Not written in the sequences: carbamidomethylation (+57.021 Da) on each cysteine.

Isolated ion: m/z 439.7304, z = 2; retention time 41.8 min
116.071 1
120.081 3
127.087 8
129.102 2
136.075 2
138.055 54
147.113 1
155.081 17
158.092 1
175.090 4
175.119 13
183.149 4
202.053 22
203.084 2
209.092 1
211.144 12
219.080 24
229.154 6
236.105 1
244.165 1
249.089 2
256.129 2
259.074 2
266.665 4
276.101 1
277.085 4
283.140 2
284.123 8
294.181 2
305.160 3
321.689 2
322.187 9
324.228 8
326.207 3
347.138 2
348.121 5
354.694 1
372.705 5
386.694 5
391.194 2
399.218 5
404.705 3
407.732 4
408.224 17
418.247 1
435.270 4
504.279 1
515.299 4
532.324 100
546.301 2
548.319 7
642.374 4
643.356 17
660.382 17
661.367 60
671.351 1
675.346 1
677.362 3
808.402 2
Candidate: AM[+15.9949]QPLFR (confidence 99%)
Mods: oxidation on M2; Chemical formula: C39H63N11O10S; Share of listed intensity explained: 44%; Bond coverage: 5 of 6; Precursor neutral mass: 877.446 Da; Residues whose order the peaks leave open: A1-M2
What each peak is: 175.119 = y1; 322.187 = y2; 435.270 = y3; 532.324 = y4; 266.665 = y4(2+); 660.382 = y5; 219.080 = b2; 347.138 = b3; 158.092 = y1-NH3; 305.160 = y2-NH3; 418.247 = y3-NH3; 515.299 = y4-NH3; 643.356 = y5-NH3; 155.081 = b2-CH4SO; 283.140 = b3-CH4SO; 407.732 = precursor-CH4SO(2+); 120.081 = F immonium

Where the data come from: The analysed material came from Homo sapiens. Protein cleavage by trypsin. The spectra were recorded with HCD fragmentation.